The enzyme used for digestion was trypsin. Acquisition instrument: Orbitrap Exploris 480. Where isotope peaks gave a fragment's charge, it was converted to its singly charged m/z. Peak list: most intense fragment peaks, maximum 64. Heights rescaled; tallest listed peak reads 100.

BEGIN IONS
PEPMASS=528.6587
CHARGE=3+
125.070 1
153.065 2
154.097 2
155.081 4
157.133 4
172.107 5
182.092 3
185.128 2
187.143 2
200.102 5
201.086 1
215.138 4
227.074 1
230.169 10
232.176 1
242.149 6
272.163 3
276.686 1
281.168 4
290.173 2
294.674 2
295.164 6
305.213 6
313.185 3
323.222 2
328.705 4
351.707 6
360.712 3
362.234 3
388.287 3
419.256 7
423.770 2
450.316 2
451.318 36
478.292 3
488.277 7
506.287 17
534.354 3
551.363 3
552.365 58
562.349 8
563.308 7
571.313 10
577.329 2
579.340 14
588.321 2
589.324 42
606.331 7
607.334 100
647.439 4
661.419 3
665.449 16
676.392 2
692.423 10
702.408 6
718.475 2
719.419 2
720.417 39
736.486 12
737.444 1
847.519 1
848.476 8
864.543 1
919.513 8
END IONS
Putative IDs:
1. (tmtpro)-GGSTIQALTK(tmtpro) (99%)
Modified residues: a TMTpro tag on the N-terminus and a TMTpro tag on K10; Elemental formula: C57[13C]14H124N14[15N]4O21; Calculated mass: 1582.9540 Da; Precursor mass error: +0.2 ppm; Matched intensity: 80%; Backbone bonds with an ion: 9 of 9; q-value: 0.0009; Observed mass: 1582.954 Da; Residues whose order the peaks leave open: none
Ion assignments:
mz,ion
607.334,b4
552.365,y2
589.324,b4-18
720.417,b5
451.318,y1
506.287,b3
665.449,y3
579.340,a4
736.486,y4
692.423,a5
919.513,b7
848.476,b6
419.256,b2
488.277,b3-18
305.213,intact tag
702.408,b5-18
242.149,internal IQ
200.102,internal QA
172.107,internal QA-28
157.133,internal AL-28
215.138,internal TI
647.439,y3-18
362.234,b1
478.292,a3
313.185,internal IQA
534.354,y2-18
187.143,internal TI-28
718.475,y4-18
423.770,y5-18(2+)
185.128,internal AL
847.519,y5-17
864.543,y5
276.686,y2(2+)